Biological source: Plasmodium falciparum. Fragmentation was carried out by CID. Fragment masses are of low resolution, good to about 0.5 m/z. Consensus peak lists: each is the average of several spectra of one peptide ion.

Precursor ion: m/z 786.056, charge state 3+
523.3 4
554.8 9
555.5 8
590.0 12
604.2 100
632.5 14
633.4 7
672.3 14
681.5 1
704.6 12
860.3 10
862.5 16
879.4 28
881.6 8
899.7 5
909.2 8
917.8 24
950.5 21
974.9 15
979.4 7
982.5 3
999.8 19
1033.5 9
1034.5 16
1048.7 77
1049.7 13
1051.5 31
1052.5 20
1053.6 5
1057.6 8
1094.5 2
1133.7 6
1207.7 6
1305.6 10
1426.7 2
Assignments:
  604.2 b(10)^2+ or b(11)-98^2+
  1048.7 b(18)^2+
  1051.5 y(9)
  879.4 y(7)
  917.8 b(16)^2+
  950.5 y(8)
  1052.5 y(9) isotope
  999.8 b(18)-98^2+
  862.5 y(7)-17
  1034.5 y(9)-17
  974.9 b(17)^2+
  632.5 y(11)^2+
  1305.6 b(11)
  554.8 b(10)-98^2+
  1033.5 y(9)-18
  909.2 b(16)-18^2+
  881.6 b(8)-98
  979.4 b(8)
  1207.7 b(11)-98
  1133.7 y(10)-17
Possible sequences:
1) LKDNVT(+79.97)LDNIVTAQTQNFNK	0.99
Modified residues: phosphorylation on T6 | Formula: C98H163N28O37P | Explained intensity: 81%